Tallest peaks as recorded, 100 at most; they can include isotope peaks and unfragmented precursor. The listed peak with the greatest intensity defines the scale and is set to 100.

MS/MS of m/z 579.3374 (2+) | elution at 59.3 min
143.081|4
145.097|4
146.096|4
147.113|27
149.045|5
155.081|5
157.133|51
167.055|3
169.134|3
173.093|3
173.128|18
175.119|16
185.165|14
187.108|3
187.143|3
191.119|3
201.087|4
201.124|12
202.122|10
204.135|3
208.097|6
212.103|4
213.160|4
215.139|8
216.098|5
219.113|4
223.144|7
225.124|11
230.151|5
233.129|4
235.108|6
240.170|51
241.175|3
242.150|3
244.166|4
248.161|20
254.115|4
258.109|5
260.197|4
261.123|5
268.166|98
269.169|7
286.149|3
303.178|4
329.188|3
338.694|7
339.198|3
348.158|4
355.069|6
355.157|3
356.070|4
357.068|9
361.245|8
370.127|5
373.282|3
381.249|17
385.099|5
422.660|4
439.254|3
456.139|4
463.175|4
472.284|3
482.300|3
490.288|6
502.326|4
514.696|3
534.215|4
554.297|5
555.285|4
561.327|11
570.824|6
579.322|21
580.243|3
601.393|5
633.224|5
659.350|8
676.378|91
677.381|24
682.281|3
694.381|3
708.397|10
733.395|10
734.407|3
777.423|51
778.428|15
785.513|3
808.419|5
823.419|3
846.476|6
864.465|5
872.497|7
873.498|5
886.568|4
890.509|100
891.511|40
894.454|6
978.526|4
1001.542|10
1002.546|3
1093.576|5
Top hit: [+26.0157]-LQLTPYIQR
Match probability: 90%
Calculated monoisotopic mass: 1156.6604 Da
Precursor mass error: -0.2 ppm
Share of listed intensity explained: 56%
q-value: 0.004
Protein's organism: Mus musculus
Order taken from the database: L1-Q2, P5-I7
Fragment assignments:
175.12: y1
187.14: int. LT-CO
215.14: int. LT
233.13: int. PY-CO
240.17: a2
241.18: a2 iso1
242.15: int. QL
261.12: int. PY
268.17: b2
269.17: b2 iso1
286.15: y2-NH3
303.18: y2
338.69: y5++
339.20: y5++ iso1
381.25: b3
482.30: b4
570.82: precursor-NH3++
659.35: y5-NH3
676.38: y5
677.38: y5 iso1
777.42: y6
778.43: y6 iso1
872.50: y7-H2O
873.50: y7-H2O iso1
890.51: y7
891.51: y7 iso1
1001.54: y8-NH3
1002.55: y8-NH3 iso1

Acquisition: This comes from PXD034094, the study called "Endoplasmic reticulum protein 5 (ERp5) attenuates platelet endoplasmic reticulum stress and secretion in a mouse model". Species sampled: Mus musculus. The protein sample was treated with trypsin for digestion. Instrument used: Q Exactive HF. Fragmentation used: HCD.